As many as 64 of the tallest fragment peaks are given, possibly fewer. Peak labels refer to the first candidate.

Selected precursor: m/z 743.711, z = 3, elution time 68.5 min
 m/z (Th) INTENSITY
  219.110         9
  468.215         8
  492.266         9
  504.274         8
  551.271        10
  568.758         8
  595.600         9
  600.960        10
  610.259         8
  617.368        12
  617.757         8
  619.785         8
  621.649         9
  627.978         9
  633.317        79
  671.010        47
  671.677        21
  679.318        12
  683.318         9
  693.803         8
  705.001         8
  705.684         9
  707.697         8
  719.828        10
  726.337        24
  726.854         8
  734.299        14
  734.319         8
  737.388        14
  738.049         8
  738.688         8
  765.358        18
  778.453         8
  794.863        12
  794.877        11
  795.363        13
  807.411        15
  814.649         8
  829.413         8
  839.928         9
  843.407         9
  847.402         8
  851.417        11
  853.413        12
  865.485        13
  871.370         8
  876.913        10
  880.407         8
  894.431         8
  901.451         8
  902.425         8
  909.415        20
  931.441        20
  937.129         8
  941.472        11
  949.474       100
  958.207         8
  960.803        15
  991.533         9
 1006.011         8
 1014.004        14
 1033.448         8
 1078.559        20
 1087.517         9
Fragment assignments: 765.358 y7, 902.425 y8, 1033.448 y9, 726.337 y13++, 794.877 y14++, 851.417 y15++, 949.474 y17++, 633.317 y17+++, 1006.011 y18++, 671.010 y18+++, 219.110 b2, 778.453 b7, 738.049 precursor-NH3+++
Potential peptides:
1. FALPVLHGFITMHSC(cam)SINGK [90%]
Molecular formula: C101H157N27O26S2; Explained intensity: 39%; Species: Homo sapiens; Neutral mass: 2228.111 Da

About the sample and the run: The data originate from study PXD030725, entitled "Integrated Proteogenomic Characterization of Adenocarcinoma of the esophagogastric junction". Sample: Homo sapiens. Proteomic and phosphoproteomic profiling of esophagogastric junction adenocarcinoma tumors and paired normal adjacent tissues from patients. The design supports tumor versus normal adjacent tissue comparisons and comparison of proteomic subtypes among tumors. Recorded for this sample: material: esophagogastric junction tissue. Peptides were generated by digestion with trypsin. Spectrometer: autoflex.